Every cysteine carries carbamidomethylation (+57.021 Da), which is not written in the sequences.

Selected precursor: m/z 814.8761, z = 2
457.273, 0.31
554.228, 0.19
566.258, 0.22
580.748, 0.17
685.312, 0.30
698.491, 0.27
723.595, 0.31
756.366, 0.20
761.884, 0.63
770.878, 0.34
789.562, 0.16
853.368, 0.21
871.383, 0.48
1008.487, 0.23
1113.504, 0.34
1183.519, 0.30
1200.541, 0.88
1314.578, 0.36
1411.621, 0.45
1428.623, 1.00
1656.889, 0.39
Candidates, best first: {"TVNNSEIDAHETDAL": "very high"}
Modified residues: none; Precursor mass error: +3.1 ppm; Matched intensity: 46%; Bond coverage: 6 of 14; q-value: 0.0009; Termini: one end was not made by the enzyme; Stretches of unproven order: T1-V2, E6-I7, D8-A9, H10-L15
Annotation:
685.312  y6
871.383  y8 +DA
1113.504  y10 +EI
1200.541  y11 +S
1314.578  y12 +N
1428.623  y13 +N
853.368  y8-H2O

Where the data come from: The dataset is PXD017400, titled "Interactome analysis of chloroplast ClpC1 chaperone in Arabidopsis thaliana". Organism: Arabidopsis thaliana. The sample: material: rosette leaf, StrepTactin affinity eluate. Digest: trypsin. Mass spectrometer used: Q Exactive.